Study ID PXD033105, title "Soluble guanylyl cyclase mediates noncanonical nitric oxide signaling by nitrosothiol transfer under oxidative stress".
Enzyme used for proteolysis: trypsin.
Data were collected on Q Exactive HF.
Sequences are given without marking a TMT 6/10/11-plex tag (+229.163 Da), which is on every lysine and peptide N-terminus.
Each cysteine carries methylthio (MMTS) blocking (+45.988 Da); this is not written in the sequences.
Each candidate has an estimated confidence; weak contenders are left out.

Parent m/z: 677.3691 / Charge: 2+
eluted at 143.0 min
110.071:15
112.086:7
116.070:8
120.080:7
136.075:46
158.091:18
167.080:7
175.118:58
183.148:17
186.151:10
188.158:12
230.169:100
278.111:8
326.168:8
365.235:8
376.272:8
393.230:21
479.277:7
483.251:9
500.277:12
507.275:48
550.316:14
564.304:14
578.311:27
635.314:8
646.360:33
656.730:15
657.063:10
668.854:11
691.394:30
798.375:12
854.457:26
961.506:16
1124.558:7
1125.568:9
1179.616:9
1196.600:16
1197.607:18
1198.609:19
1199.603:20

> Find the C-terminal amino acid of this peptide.
Arginine, written R.

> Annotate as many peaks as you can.
175.118 y1, 500.277 y4, 961.506 y8, 393.230 b1, 507.275 b2, 578.311 b3, 691.394 b4, 854.457 b5, 1179.616 b8, 158.091 y1-NH3, 483.251 y4-NH3, 365.235 a1, 479.277 a2, 550.316 a3, 668.854 precursor-NH3^2, 326.168 int. PLD, 112.086 immonium R-NH3, 136.075 immonium Y, 230.169 cleaved tag

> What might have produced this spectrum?
YNALYPLDR
Conf.: very strong

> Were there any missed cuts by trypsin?
Missed cleavages: none.

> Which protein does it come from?
Exocyst complex component 8 (Exoc8, Q6PGF7, Mus musculus), residues 218 to 226; it is shared, with other genes numbering 1.

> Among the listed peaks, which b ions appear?
b1, b2, b3, b4, b5 and b8.

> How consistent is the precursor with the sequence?
Expected m/z 677.3718; deviation -4.1 ppm.